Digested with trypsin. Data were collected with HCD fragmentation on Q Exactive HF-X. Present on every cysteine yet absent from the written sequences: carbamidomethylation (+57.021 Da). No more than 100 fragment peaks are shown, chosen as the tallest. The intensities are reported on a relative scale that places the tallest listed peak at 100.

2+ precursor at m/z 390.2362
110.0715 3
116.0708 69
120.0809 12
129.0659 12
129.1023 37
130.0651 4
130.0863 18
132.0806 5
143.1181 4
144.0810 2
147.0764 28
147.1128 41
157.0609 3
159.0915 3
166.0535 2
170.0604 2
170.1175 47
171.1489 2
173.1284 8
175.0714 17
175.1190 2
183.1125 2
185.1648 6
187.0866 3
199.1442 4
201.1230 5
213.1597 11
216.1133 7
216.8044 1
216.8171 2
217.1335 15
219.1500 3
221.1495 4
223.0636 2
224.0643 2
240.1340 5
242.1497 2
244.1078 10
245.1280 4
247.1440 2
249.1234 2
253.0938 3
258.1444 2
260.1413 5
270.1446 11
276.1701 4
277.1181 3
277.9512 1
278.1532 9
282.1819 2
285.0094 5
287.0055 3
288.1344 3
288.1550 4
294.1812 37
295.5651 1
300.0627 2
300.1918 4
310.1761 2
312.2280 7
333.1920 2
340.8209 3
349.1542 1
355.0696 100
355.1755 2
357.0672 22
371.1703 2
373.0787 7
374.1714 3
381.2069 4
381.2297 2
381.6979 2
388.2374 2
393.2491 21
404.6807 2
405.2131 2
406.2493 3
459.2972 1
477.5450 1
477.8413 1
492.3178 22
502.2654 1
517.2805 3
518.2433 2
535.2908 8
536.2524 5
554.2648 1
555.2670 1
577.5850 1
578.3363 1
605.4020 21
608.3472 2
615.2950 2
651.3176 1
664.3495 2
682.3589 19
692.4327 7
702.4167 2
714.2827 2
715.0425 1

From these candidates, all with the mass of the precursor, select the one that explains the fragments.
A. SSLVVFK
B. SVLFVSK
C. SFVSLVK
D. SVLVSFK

SSLVVFK, listed as A.

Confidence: firm, 99%
Annotated peaks: y1 at 147.1128, y2 at 294.1812, y3 at 393.2491, y4 at 492.3178, y5 at 605.4020, y6 at 692.4327, b2 at 175.0714, b3 at 288.1550, y1-H2O at 129.1023, y1-NH3 at 130.0863, y2-H2O at 276.1701, b2-H2O at 157.0609, b3-H2O at 270.1446, a2 at 147.0764, precursor-H2O 2+ at 381.2297, int(SLV-H2O) at 282.1819, int(SLV) at 300.1918, int(LVV) at 312.2280, int(LVVF) at 459.2972, Imm-F at 120.0809